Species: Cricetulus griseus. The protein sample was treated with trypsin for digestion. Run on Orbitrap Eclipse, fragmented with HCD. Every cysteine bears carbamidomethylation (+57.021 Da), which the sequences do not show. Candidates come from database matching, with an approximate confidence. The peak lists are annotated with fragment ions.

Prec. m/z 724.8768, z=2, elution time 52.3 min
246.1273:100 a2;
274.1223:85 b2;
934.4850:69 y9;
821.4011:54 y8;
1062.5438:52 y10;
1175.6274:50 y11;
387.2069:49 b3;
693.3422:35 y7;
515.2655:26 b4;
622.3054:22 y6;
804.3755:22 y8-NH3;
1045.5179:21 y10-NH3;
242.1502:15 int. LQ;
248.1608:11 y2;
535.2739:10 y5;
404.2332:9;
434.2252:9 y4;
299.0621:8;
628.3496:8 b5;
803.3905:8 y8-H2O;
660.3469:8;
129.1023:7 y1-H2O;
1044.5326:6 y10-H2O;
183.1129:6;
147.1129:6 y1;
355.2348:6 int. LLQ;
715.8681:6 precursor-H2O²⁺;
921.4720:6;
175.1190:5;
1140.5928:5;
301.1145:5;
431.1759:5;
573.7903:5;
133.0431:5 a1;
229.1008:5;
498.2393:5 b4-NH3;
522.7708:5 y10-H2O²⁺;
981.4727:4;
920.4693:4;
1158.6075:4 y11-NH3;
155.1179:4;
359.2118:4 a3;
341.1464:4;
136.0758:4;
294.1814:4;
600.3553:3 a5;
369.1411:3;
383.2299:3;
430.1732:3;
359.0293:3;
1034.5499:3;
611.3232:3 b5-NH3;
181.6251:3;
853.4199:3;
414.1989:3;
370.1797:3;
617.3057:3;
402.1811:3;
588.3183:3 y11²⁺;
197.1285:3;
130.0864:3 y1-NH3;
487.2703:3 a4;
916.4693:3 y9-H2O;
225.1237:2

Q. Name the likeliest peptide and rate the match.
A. CLLQIQASTGETK, probability 99%

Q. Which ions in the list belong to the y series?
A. y1, y2, y4, y5, y6, y7, y8, y9, y10 and y11.

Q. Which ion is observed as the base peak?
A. Ion a2 is the peak at m/z 246.1273: the first 2 residues (CL), charge 1+, minus CO.

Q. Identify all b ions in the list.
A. b2, b3, b4 and b5.

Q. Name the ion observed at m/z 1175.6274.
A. m/z: 1175.6274 | Ion: y11 | Description: the last 11 residues (LQIQASTGETK), charge 1+